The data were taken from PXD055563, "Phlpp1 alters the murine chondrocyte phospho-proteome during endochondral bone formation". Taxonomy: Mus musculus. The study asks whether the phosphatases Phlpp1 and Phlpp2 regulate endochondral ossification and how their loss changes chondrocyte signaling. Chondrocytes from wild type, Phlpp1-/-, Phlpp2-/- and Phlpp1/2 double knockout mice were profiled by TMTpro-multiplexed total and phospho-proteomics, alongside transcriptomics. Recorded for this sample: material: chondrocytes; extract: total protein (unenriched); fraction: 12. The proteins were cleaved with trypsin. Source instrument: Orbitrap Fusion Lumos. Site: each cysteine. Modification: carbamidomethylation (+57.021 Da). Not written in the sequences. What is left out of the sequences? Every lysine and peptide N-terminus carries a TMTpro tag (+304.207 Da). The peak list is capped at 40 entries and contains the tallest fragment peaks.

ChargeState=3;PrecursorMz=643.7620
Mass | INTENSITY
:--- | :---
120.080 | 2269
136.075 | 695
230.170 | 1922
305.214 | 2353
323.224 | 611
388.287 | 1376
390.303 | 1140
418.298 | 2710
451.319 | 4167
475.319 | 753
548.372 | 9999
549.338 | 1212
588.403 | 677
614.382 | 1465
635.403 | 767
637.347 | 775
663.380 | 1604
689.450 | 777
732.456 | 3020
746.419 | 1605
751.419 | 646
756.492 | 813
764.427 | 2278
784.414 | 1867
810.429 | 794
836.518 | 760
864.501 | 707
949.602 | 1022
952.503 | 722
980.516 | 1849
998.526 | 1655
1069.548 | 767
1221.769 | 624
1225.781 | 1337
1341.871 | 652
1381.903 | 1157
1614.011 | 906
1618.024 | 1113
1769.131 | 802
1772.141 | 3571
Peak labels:
120.08: immonium F
305.21: whole tag
390.30: a1
418.30: b1
451.32: y1
475.32: b2
548.37: y2
588.40: b3
689.45: b4
756.49: y8 2+
836.52: b5
949.60: b6
1341.87: y6
1381.90: b7
Assignment: LGLTFLKPK
Posterior probability: 0.99
Formula: C74[13C]21H160N14[15N]6O20; Monoisotopic mass: 1928.2644 Da; Mass error: -0.1 ppm; Share of listed intensity explained: 46%; Bond coverage: 8 of 8; From protein: Tubulin-specific chaperone D (Tbcd, Q8BYA0); Stretches of unproven order: none
Further peaks fit a co-eluting peptide: IMNTFSVVPSPK (3+), giving b2 549.34, y3 635.40, b3 663.38, y4 732.46, b4 764.43, b6 998.53